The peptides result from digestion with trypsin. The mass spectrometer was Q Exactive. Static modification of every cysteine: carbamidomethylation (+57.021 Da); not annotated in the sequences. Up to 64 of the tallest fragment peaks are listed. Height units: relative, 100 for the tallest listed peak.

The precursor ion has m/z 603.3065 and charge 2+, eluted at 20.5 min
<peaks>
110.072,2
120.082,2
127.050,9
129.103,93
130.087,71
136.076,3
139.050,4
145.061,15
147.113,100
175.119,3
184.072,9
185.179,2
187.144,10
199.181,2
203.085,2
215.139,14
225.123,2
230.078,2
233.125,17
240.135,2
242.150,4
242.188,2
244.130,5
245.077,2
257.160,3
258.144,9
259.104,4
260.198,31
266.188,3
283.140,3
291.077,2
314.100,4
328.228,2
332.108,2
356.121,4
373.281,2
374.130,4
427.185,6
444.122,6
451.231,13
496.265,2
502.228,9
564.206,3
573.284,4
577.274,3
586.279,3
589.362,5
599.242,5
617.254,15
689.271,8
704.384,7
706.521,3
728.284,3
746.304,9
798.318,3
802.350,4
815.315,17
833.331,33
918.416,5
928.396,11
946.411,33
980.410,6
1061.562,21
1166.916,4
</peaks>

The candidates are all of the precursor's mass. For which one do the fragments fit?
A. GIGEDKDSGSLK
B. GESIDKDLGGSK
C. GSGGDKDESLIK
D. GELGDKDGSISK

Selected: C, GSGGDKDESLIK. Compare the matched b and y ions: 4 for A, 2 for B, 14 for C and 1 for D.

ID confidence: 0.99
Matched peaks: 147.113 -> y1, 260.198 -> y2, 373.281 -> y3, 589.362 -> y5, 704.384 -> y6, 1061.562 -> y10, 145.061 -> b2, 259.104 -> b4, 374.130 -> b5, 502.228 -> b6, 617.254 -> b7, 746.304 -> b8, 833.331 -> b9, 946.411 -> b10, 129.103 -> y1-H2O, 130.087 -> y1-NH3, 242.188 -> y2-H2O, 127.050 -> b2-H2O, 184.072 -> b3-H2O, 356.121 -> b5-H2O, 599.242 -> b7-H2O, 728.284 -> b8-H2O, 815.315 -> b9-H2O, 928.396 -> b10-H2O, 918.416 -> a10, 230.078 -> internal-GGD, 244.130 -> internal-DK, 245.077 -> internal-DE, 314.100 -> internal-DES-H2O, 332.108 -> internal-DES